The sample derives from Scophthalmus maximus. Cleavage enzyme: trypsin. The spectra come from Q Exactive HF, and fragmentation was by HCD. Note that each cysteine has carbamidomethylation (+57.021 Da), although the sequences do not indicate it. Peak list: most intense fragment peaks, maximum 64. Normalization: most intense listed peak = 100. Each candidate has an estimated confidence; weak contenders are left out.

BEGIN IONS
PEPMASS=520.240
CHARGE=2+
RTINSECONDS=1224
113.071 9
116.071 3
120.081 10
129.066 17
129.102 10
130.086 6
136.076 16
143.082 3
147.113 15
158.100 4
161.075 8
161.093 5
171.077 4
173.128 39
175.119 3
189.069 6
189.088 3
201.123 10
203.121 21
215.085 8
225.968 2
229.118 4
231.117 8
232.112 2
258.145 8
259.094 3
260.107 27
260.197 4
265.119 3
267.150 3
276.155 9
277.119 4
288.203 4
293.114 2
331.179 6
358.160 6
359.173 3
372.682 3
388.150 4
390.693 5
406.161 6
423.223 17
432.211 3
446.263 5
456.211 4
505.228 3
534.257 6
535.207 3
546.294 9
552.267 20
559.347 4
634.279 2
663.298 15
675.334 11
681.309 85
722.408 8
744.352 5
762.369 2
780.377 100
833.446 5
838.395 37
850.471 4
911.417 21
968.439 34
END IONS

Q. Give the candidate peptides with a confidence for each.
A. AGMVEEFEK, secure, 99%

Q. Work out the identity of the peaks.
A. 120.081 immonium F | 129.066 b2 | 129.102 y1-H2O | 130.086 y1-NH3 | 147.113 y1 | 161.075 int(GM-CO) | 189.069 int(GM) | 201.123 int(VE-CO) | 203.121 int(MV-CO) | 229.118 int(VE) | 231.117 int(MV) | 232.112 a3 | 258.145 y2-H2O | 259.094 int(EE) | 260.107 b3 | 276.155 y2 | 277.119 int(EF) | 331.179 a4 | 358.160 int(VEE) | 359.173 b4 | 388.150 int(EEF-H2O) | 390.693 y6 2+ | 406.161 int(EEF) | 423.223 y3 | 456.211 y7 2+ | 505.228 int(VEEF) | 534.257 y4-H2O | 535.207 int(EEFE) | 552.267 y4 | 663.298 y5-H2O | 681.309 y5 | 762.369 y6-H2O | 780.377 y6 | 911.417 y7 | 968.439 y8
Likely interfering peptide: STQYLGELK (2+, m/z 519.78): 189.088 b2 | 260.197 y2 | 446.263 y4 | 559.347 y5 | 722.408 y6 | 850.471 y7